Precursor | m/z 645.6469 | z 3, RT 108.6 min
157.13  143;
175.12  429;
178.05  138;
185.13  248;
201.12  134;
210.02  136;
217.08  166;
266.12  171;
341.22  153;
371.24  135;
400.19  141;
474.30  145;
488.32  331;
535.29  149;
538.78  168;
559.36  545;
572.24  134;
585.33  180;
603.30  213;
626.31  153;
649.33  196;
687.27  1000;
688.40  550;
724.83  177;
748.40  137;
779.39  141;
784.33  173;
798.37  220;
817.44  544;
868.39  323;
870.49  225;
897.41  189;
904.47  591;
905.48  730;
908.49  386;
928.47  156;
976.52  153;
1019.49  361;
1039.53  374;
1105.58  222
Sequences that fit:
1. GVAGHIM[Oxidation]EGYSEEASLLR	fairly confident
Share of listed intensity explained: 33% | Bonds covered: 8 of 17 | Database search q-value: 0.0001 | Protein: Synaptopodin (Synpo, Q8CC35) | Organism: Mus musculus | Observed mass: 1933.919 Da
What each peak is:
904.47,y8
688.40,y6
559.36,y5
817.44,y7
175.12,y1
488.32,y4
868.39,b9
266.12,internal AGH
535.29,b6

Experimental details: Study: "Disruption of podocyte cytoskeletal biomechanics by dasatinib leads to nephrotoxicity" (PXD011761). The sample was taken from Mus musculus. Sample details: strain: conditionally immortalized mouse podocyte line; material: differentiated podocytes (cultured cells); treatment: dasatinib; dose: 2 µM; time: 1 h treatment; extract: phosphotyrosine immunoprecipitation, in-gel trypsin digest. Digestion enzyme: trypsin. The mass spectrometer was Q Exactive.